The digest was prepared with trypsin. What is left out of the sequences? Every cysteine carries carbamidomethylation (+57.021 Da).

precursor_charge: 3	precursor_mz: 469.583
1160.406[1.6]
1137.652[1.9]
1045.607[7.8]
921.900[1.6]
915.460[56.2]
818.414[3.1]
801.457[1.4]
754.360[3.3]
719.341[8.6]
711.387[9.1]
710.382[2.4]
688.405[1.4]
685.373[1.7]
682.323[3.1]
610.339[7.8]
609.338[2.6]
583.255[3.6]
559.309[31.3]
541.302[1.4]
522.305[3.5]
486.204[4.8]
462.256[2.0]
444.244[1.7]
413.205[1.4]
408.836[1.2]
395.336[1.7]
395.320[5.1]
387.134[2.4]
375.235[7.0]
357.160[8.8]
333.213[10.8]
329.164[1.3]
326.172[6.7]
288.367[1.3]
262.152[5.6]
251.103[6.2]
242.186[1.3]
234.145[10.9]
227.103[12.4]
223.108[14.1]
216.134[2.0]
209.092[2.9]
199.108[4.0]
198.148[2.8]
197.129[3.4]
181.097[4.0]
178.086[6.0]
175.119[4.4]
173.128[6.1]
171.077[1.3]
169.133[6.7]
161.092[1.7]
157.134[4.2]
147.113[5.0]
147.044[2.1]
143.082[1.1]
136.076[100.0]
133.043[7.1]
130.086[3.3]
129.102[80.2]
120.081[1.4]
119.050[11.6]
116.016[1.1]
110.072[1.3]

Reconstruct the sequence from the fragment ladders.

From precursor m/z 469.583 and charge 3+, the neutral mass comes to 1405.727 Da.

From a start of water plus a proton (19.018), the y ions read from the C-terminal end:
y1 147.113: +128.095 = K
y2 234.145: +87.032 = S
y3 333.213: +99.068 = V
y4 462.256: +129.043 = E
y5 559.309: +97.053 = P
y6 719.341: +160.032 = C(+57.02)
y7 818.414: +99.073 = V
y8 915.460: +97.046 = P
From the end of the y ladder to the whole peptide (MH+): 491.27 = a gap of unknown composition

b ions, from the N-terminus, starting at a proton (1.007):
b2 251.103: +250.096 = maybe S + Y; order not shown
b 688.405: +437.302 = a gap of unknown composition

Across the two ladders, b 251.103 to the complement of y 915.460: 241.18 = maybe K + L/I; order not shown

Putting the steps together: <250.096><241.18>PVCPEVSK. This is not a full sequence.

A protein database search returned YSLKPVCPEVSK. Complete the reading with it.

YS weighs 250.095, for the gap of 250.096.
LK weighs 241.179, for the gap of 241.18.
Whole peptide: calculated 1405.728 Da, measured 1405.727.

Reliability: 99%
Fragment matches:
129.102  y1-H2O
130.086  y1-NH3
133.043  imm C(cam)
136.076  imm Y
147.113  y1
169.133  PV-CO internal
197.129  PV internal
216.134  y2-H2O
223.108  a2
234.145  y2
242.186  LK internal
251.103  b2
326.172  PEV internal
333.213  y3
357.160  PVC internal
387.134  CPE internal
413.205  PEVS internal
444.244  y4-H2O
462.256  y4
486.204  VCPE internal
541.302  y5-H2O
559.309  y5
583.255  PVCPE internal
682.323  PVCPEV internal
688.405  b6
719.341  y6
818.414  y7
915.460  y8
Likely also present: EPTSFISR, charge 2, m/z 468.74; its peaks: y1 175.119, b2 227.103, y2 262.152, y3 375.235, y4 522.305, y5 609.338, y6 710.382